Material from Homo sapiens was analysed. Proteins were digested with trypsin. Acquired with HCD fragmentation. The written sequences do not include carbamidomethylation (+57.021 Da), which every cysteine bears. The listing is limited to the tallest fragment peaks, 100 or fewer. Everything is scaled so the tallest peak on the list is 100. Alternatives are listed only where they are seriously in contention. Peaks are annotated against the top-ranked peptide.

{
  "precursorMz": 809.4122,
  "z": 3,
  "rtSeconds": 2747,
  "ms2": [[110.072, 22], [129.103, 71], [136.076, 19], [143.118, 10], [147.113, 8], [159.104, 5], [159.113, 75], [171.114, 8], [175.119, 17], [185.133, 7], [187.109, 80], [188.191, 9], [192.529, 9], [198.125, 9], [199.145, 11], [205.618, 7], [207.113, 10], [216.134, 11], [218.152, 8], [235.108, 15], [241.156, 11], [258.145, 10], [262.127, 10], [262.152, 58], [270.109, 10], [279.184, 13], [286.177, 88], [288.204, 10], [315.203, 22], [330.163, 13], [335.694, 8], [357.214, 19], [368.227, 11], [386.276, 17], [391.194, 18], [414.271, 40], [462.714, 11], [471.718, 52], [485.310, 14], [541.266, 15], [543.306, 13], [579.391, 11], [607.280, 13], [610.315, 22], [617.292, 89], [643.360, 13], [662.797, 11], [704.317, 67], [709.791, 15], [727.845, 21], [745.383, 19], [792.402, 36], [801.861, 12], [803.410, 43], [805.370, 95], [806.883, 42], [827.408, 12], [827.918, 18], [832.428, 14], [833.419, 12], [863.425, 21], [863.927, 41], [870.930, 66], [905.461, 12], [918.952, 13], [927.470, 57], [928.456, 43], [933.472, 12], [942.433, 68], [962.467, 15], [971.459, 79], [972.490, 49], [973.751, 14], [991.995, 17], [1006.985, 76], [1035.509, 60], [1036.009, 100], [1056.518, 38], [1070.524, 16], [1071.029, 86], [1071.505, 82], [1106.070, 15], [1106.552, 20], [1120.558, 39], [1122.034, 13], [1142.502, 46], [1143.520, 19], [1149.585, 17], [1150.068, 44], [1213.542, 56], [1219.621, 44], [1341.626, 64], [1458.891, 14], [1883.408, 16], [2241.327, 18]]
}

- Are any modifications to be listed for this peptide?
  Negative.

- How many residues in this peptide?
  23 amino acid residues.

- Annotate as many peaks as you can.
  175.119  y(1)
262.152  y(2)
391.194  y(3)
617.292  y(5)
704.317  y(6)
805.370  y(7)
942.433  y(8)
471.718  y(8)++
1142.502  y(10)
1213.542  y(11)
607.280  y(11)++
1341.626  y(12)
727.845  y(13)++
806.883  y(15)++
863.425  y(16)++
971.459  y(18)++
1006.985  y(19)++
1056.518  y(20)++
1106.070  y(21)++
1149.585  y(22)++
216.134  b(2)
315.203  b(3)
414.271  b(4)
485.310  b(5)
543.306  b(11)++
905.461  b(18)++
462.714  y(8)-H2O++
662.797  y(12)-NH3++
918.952  y(17)-H2O++
962.467  y(18)-H2O++
198.125  b(2)-H2O
386.276  a(4)
803.410  precursor-H2O+++
143.118  internal VA-CO
159.113  internal SV-CO
171.114  internal VA
187.109  internal SV
199.145  internal VV
258.145  internal VAS
286.177  internal SVV
357.214  internal SVVA
110.072  imm H
863.927  y(16)++ isotope

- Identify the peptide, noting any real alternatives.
  KSVVASELSALQAAEHTSPEESR 99%

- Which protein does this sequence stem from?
  BEN domain-containing protein 7 (BEND7, Q8N7W2), residues 243 to 265.

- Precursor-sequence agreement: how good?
  We calculate m/z 809.4101, so the error is +2.6 ppm.

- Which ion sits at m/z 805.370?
  m/z 805.370: y(7), the last 7 residues (TSPEESR), charge 1+.